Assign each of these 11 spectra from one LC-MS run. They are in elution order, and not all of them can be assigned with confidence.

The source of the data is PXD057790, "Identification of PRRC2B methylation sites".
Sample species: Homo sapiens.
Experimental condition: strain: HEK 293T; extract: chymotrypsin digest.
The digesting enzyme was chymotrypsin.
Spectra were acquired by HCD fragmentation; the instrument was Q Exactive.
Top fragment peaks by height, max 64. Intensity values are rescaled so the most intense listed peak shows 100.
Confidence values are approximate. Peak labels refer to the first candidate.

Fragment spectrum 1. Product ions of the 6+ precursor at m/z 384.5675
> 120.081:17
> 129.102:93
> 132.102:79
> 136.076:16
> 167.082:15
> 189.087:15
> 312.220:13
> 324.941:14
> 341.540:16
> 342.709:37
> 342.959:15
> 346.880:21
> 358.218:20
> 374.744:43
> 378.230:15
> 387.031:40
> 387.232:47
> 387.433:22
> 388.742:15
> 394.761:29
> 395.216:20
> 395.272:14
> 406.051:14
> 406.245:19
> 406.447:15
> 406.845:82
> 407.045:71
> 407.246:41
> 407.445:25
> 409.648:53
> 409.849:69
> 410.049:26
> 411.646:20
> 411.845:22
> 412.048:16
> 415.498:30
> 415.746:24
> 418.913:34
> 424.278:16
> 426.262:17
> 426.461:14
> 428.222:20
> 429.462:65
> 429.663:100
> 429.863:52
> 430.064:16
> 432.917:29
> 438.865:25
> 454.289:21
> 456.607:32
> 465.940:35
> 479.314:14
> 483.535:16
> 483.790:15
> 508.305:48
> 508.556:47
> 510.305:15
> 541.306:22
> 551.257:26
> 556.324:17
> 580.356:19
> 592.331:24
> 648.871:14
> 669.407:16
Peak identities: 132.10: y1, 426.26: b8-NH3++, 432.92: b13+++, 454.29: y8++, 465.94: b14+++, 541.31: b5, 648.87: b13++, 669.41: b6
Ranking: {"LARAEKKAAGKGDVPTKRPPVL": "60%"}

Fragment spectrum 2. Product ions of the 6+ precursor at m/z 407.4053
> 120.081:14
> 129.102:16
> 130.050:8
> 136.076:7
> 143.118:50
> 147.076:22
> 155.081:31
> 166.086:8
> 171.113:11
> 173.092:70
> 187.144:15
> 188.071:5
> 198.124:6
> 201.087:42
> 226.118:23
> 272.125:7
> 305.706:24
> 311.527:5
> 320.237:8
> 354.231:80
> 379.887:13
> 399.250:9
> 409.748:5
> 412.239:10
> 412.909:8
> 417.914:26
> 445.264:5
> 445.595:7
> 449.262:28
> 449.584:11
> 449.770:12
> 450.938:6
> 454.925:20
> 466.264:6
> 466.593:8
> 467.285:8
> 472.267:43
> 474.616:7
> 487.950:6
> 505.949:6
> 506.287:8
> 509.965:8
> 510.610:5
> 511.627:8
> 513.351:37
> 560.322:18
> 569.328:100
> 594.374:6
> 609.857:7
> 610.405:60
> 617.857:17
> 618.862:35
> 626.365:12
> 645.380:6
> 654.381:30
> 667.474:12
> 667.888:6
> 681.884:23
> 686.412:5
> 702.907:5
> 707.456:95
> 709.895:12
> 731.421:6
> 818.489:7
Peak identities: 173.09: a2, 201.09: b2, 272.13: b3, 305.71: y5++, 311.53: y8+++, 354.23: y6++, 409.75: y7-NH3++, 513.35: y4, 610.41: y5, 707.46: y6, 818.49: y7-NH3
Ranking: {"AEAVGASRVVRKAPDPQPPPRKL": "90%"}
Intensity explained: 35%; Backbone bonds with an ion: 6 of 22

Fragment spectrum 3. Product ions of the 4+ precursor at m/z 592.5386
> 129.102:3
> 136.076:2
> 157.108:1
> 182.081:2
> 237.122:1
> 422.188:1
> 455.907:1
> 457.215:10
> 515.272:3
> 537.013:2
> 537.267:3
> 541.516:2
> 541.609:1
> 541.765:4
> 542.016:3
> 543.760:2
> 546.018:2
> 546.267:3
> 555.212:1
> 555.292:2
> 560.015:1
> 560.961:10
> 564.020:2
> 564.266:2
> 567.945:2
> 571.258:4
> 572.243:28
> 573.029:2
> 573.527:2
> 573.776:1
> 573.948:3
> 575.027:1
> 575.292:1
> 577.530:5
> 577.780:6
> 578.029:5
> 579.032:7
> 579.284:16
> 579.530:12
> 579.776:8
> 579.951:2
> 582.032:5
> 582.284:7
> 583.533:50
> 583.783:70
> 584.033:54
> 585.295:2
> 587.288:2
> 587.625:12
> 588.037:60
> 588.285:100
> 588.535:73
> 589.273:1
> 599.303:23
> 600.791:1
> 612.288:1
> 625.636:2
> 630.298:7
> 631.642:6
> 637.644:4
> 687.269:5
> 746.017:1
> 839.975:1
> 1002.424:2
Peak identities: 422.19: b7++, 455.91: b11+++, 457.22: b4, 515.27: y4, 541.61: b14+++, 555.21: b5-NH3, 560.96: y14+++, 571.26: y10-NH3++, 572.24: b5, 579.95: b15+++, 588.04: precursor-H2O++++, 588.29: precursor-NH3++++, 588.54: precursor-NH3++++ isotope, 599.30: y15+++, 612.29: y5-H2O, 630.30: y5, 637.64: y16+++, 687.27: b6, 1002.42: y9
Ranking: {"RNADDDRIPRRGAEDDRGPW": "90%"}
Intensity explained: 51%; Backbone bonds with an ion: 8 of 19

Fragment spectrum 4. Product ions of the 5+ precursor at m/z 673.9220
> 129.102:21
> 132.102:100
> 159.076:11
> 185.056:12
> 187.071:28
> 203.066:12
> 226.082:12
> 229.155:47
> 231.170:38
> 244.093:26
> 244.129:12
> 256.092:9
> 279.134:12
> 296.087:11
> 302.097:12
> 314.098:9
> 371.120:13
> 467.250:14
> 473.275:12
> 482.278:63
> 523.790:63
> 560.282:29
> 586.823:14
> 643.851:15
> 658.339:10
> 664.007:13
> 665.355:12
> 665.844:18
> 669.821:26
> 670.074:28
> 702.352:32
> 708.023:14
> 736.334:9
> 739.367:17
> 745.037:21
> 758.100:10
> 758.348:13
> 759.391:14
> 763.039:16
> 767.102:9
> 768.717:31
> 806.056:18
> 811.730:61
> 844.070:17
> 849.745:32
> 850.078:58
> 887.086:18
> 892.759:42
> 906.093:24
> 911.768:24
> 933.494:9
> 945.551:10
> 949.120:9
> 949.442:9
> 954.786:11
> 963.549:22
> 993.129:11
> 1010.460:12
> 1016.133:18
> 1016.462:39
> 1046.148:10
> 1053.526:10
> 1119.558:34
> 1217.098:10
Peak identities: 132.10: y1, 159.08: internal-SA, 185.06: internal-DS-H2O, 187.07: internal-EG, 203.07: internal-DS, 231.17: y2, 244.09: internal-QD, 302.10: internal-GED, 473.28: b8-H2O++, 482.28: b8++, 643.85: b11++, 664.01: b18+++, 702.35: b19+++, 745.04: b20+++, 759.39: b14++, 768.72: b21+++, 811.73: b22+++, 849.75: b23+++, 850.08: b23+++ isotope, 892.76: b24+++, 911.77: b25+++, 954.79: b26+++, 963.55: b8, 993.13: b27+++, 1010.46: y28+++, 1217.10: b22++
Ranking: {"KAHQRQLTPPEGSSKSEQDQAENEGEDSAVL": "99%"}
Intensity explained: 52%; Backbone bonds with an ion: 16 of 30

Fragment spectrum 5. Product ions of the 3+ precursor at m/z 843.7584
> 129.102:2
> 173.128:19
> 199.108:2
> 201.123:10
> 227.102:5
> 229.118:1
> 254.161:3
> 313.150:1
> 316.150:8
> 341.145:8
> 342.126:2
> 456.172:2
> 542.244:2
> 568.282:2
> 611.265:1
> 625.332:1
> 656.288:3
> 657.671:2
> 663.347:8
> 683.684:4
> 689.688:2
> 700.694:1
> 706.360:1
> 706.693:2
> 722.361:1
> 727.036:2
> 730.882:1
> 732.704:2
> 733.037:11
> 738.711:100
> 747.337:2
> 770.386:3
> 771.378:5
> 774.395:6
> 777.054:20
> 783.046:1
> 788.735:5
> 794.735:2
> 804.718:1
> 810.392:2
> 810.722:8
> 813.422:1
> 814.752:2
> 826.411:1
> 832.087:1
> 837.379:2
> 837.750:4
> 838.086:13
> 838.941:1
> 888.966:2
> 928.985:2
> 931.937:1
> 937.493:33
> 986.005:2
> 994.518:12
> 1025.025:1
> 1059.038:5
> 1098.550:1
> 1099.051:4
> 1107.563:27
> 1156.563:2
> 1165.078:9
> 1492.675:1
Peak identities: 173.13: a2, 199.11: internal-PT, 201.12: b2, 227.10: internal-PE, 229.12: internal-LD, 313.15: internal-NPT, 316.15: b3, 341.15: internal-PEN, 456.17: internal-DPEN, 542.24: b5, 656.29: b6, 722.36: y12-NH3++, 730.88: y12++, 738.71: y19+++, 774.40: y13++, 777.05: y20+++, 814.75: y21+++, 837.75: precursor-H2O+++, 838.09: precursor-NH3+++, 888.97: y15++, 928.99: y16-NH3++, 937.49: y16++, 986.01: y17-NH3++, 994.52: y17++, 1059.04: y18++, 1098.55: y19-H2O++, 1099.05: y19-NH3++, 1107.56: y19++, 1156.56: y20-NH3++, 1165.08: y20++
Ranking: {"SLDPENPTKSC[+57.0215]KSRGSNLRVHF": "90%"}
Intensity explained: 78%; Backbone bonds with an ion: 9 of 21

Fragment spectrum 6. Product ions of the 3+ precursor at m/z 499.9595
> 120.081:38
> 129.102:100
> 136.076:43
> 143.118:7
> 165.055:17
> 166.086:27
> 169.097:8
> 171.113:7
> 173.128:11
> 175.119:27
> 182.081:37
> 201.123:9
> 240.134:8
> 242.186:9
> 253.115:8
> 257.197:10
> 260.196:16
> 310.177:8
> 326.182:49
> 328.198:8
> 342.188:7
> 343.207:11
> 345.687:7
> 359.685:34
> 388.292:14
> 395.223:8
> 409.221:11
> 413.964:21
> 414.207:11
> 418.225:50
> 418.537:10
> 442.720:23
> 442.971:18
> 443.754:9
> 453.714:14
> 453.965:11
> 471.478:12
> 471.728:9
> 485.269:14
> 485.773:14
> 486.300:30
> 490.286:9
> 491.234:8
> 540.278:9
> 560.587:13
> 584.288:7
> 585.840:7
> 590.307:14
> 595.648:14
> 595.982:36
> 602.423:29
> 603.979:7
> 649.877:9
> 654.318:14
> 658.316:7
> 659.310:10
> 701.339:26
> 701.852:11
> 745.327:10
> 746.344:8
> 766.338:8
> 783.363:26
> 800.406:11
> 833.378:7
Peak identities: 120.08: b2-H2O++, 240.13: b2-NH3, 242.19: y2-H2O, 260.20: y2, 328.20: b3, 388.29: y3, 540.28: b5, 585.84: y10++, 602.42: y5, 654.32: b6, 766.34: b7-NH3, 783.36: b7
Ranking: {"KQAPDNEITIKKL": "99%"}
Intensity explained: 17%; Backbone bonds with an ion: 7 of 12

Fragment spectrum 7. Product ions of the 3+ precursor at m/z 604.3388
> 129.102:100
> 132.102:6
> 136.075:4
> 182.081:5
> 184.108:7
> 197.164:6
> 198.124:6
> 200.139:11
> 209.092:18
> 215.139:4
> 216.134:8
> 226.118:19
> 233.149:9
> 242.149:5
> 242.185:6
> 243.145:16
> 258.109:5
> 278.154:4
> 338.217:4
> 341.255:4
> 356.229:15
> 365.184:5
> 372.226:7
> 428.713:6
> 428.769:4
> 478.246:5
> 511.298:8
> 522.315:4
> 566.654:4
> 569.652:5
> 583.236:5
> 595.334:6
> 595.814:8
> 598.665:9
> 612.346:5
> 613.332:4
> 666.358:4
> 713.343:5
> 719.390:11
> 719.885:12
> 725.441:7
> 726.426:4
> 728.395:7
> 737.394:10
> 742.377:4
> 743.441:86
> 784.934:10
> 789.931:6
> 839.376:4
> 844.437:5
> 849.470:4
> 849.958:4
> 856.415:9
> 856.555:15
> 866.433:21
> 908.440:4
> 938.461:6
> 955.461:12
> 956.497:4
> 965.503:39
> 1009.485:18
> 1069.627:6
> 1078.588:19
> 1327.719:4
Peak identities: 132.10: y1, 215.14: y2-H2O, 226.12: b2-NH3, 233.15: y2, 242.15: internal-IQ, 242.19: internal-KI, 243.15: b2, 258.11: internal-QE, 338.22: b3-H2O, 356.23: b3, 372.23: y6++, 428.71: b7++, 428.77: y7++, 478.25: b8++, 511.30: internal-PREK, 598.67: precursor-NH3+++, 612.35: internal-PREKT, 613.33: b5, 719.39: y12-H2O++, 719.89: y12-NH3++, 728.40: y12++, 742.38: b6, 743.44: y6, 784.93: y13++, 789.93: b13++, 856.42: b7, 938.46: b8-NH3, 1069.63: y9, 1327.72: y11
Ranking: {"NKIQEENVIPREKTL": "99%"}
Intensity explained: 43%; Backbone bonds with an ion: 10 of 14

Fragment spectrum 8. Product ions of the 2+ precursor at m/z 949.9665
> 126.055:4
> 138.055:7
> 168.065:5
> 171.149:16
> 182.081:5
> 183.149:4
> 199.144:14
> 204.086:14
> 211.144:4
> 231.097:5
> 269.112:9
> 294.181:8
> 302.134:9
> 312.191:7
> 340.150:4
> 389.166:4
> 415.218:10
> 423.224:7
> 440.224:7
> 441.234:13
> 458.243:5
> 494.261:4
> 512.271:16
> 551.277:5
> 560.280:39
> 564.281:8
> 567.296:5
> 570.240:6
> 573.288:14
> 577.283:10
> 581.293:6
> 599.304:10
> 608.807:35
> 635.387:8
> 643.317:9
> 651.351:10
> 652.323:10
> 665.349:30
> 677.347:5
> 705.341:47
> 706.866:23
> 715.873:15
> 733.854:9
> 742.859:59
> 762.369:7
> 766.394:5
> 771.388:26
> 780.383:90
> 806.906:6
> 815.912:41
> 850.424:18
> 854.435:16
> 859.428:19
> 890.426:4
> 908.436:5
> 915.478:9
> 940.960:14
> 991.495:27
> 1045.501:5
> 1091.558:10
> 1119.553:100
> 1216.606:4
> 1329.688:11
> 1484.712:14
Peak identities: 171.15: a2, 182.08: y1, 183.15: internal-PL-CO, 199.14: b2, 211.14: internal-PL, 231.10: internal-TE, 269.11: y2, 294.18: internal-PLT-H2O, 302.13: internal-TEA, 312.19: internal-PLT, 340.15: y3, 389.17: internal-TEAS, 415.22: b4, 440.22: internal-DPRA, 441.23: internal-PLTE, 494.26: b5-H2O, 512.27: b5, 551.28: b10-H2O++, 560.28: b10++, 570.24: y5, 577.28: internal-PRADH, 599.30: internal-PLTEAS, 608.81: b11++, 651.35: b6-NH3, 665.35: b12++, 705.34: internal-PRADHQ, 706.87: b13-H2O++, 715.87: b13++, 733.85: y13-H2O++, 742.86: y13++, 762.37: y7-H2O, 771.39: b14-H2O++, 780.38: y7, 806.91: b15-H2O++, 815.91: b15++, 850.42: b16-H2O++, 854.44: b8, 859.43: b16++, 890.43: y8-H2O, 908.44: y8, 940.96: precursor-H2O++, 991.50: b9, 1045.50: y9, 1091.56: a10, 1119.55: b10, 1216.61: b11, 1329.69: b12, 1484.71: y13
Ranking: {"VVTDPRADHQPLTEASY": "99%"}
Intensity explained: 88%; Backbone bonds with an ion: 12 of 16

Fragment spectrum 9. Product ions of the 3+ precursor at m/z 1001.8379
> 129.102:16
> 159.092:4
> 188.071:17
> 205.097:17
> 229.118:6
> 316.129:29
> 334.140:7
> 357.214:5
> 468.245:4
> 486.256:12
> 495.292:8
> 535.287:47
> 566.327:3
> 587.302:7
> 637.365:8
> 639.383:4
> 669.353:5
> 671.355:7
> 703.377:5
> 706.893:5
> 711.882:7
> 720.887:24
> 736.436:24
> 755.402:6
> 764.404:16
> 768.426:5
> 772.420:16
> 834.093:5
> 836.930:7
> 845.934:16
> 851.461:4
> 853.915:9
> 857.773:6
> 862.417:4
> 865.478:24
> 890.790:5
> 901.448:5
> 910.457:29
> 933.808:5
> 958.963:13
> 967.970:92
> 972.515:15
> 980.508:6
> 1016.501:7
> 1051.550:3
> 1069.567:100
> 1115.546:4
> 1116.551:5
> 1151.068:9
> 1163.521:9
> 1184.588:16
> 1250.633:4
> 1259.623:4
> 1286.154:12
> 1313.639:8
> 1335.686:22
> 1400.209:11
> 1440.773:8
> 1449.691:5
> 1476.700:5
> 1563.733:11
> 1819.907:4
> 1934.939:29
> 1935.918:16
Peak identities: 159.09: Imm-W, 205.10: y1, 229.12: b2, 316.13: y2-H2O, 334.14: y2, 357.21: b3, 468.25: b4-H2O, 486.26: b4, 495.29: internal-PPTAK, 535.29: y10++, 566.33: internal-PPTAKA, 587.30: b5, 671.36: b13++, 703.38: y6, 711.88: b14-H2O++, 720.89: b14++, 764.40: b15++, 772.42: b7, 836.93: b16-H2O++, 845.93: b16++, 851.46: b8-H2O, 901.45: b17-H2O++, 910.46: b17++, 958.96: b18-H2O++, 967.97: b18++, 972.52: y9, 1016.50: b19++, 1051.55: y10-H2O, 1069.57: y10, 1115.55: b21++, 1116.55: y21++, 1151.07: b22++, 1184.59: y11, 1250.63: b24++, 1259.62: y24++, 1286.15: b25++, 1313.64: y12, 1335.69: b26++, 1400.21: b27++, 1440.77: b14, 1476.70: y13, 1563.73: y14, 1819.91: b17, 1934.94: b18
Ranking: {"LDKETGKPKGDATVSYEDPPTAKAAVEW": "99%"}
Intensity explained: 78%; Backbone bonds with an ion: 18 of 27

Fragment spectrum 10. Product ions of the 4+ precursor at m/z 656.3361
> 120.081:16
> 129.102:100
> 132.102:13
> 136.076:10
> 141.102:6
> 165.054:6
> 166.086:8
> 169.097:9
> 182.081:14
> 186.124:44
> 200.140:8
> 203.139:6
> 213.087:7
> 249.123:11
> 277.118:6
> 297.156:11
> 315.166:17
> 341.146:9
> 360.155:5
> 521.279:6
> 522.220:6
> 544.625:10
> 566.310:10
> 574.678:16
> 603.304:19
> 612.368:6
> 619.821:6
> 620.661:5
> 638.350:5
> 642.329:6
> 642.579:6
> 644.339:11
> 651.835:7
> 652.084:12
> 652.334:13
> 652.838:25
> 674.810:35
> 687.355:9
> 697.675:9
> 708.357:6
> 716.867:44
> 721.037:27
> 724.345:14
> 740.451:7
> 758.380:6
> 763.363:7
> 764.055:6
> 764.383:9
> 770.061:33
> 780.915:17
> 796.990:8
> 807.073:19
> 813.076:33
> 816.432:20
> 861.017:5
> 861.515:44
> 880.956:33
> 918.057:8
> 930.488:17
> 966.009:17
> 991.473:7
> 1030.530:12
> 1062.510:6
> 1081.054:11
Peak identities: 120.08: Imm-F, 166.09: y1, 169.10: b2-NH3, 186.12: b2, 200.14: internal-AK, 249.12: internal-FT, 277.12: internal-EF, 297.16: b3-H2O, 315.17: b3, 544.63: y14+++, 603.30: y10++, 620.66: y16+++, 644.34: y17+++, 651.84: precursor-H2O++++, 652.08: precursor-NH3++++, 652.33: precursor-NH3++++ isotope, 652.84: y11++, 687.36: y18+++, 708.36: y12-NH3++, 716.87: y12++, 721.04: y19+++, 763.36: b7, 770.06: y20+++, 780.92: y13++, 813.08: y21+++, 816.43: y14++, 880.96: y15++, 930.49: y16++, 966.01: y17++, 991.47: b9, 1030.53: y18++, 1062.51: b10, 1081.05: y19++
Ranking: {"GKEFTEAVEAKQVAQQEAERARF": "99%"}
Intensity explained: 56%; Backbone bonds with an ion: 13 of 22

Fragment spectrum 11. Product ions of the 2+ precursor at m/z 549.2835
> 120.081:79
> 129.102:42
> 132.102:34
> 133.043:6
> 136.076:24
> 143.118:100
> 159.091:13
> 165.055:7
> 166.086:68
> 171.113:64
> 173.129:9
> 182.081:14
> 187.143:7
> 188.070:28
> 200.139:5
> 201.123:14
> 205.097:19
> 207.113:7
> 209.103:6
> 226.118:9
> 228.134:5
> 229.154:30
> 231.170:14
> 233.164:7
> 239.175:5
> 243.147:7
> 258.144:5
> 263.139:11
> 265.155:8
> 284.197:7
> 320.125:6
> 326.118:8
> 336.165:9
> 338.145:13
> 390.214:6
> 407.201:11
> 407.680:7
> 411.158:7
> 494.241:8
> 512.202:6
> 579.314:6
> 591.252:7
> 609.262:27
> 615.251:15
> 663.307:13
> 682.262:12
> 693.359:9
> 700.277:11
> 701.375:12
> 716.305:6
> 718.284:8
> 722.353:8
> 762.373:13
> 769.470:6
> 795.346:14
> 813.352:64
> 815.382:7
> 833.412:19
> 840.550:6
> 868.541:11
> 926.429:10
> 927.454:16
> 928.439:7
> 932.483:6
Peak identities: 120.08: Imm-F, 143.12: a2, 166.09: y1, 171.11: b2, 258.14: b3, 265.16: y2, 390.21: internal-FNK, 579.31: y5, 693.36: y6, 833.41: b8, 927.45: y8, 932.48: b9
Ranking: {"GLSFNKGEVF": "90%"}
Intensity explained: 37%; Backbone bonds with an ion: 6 of 9